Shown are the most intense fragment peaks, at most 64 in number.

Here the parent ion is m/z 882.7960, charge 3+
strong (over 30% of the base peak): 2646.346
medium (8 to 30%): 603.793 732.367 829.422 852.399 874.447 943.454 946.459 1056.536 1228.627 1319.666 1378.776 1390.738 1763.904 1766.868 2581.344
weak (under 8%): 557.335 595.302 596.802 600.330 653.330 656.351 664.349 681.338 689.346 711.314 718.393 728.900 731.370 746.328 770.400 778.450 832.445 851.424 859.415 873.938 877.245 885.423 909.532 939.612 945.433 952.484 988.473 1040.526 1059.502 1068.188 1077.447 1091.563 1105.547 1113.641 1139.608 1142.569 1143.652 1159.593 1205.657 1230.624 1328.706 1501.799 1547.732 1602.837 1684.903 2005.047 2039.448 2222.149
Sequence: INKLM(+15.99)NESLM(+15.99)LVTALNPHIGYDK [90%]
Modifications: oxidation on M5 and oxidation on M10 | Formula: C116H192N30O36S2 | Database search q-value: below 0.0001 | Source protein: Fumarate hydratase, mitochondrial (FH, P07954) | Residues: 445-467 | Taxon: Homo sapiens | Precursor neutral mass: 2645.366 Da | Order taken from the database: I1-E7, L9-M10, T13-A14, I19-G20, Y21-K23
Explained peaks: y5 at 595.302; b10^2 at 603.793; y12^2 at 664.349; y6 at 732.367; y7 at 829.422; b7 at 859.415; y8 at 943.454; b8 at 946.459; y9 at 1056.536; y11 at 1228.627; b11 at 1319.666; b20 at 2222.149; prec at 2646.346

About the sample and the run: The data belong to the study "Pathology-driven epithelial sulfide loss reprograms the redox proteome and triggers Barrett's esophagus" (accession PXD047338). The specimen is from Homo sapiens. Sample conditions: material: esophageal biopsy. Protease: trypsin. Data acquired on timsTOF Pro 2.